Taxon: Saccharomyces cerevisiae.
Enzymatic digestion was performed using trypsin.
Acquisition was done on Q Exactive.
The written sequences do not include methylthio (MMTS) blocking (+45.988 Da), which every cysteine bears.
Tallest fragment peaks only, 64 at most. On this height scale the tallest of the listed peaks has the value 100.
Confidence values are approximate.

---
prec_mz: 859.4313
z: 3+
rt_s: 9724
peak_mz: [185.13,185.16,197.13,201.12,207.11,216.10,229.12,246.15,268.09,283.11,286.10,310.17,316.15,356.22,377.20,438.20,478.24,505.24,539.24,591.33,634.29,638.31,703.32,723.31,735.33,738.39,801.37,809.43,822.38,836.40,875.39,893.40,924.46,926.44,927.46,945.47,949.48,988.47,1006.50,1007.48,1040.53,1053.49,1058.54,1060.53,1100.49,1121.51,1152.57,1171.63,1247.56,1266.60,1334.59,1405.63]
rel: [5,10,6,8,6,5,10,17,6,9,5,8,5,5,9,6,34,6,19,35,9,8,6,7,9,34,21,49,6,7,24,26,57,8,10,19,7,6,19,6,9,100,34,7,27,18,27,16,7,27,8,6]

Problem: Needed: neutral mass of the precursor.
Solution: First m/z − 1.00728, then × 3: 2575.272 Da.

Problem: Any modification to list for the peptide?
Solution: None to report.

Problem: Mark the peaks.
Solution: y2 310.17, y4 539.24, y5 638.31, y6 801.37, y9 1100.49, y10 1247.56, y11 1334.59, y12 1405.63, y12 2+ 703.32, b8 945.47, b9 1058.54, b10 1171.63, b9-H2O 1040.53

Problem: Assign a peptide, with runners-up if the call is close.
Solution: KPNELFESLIASFGNQYVNDYK - very high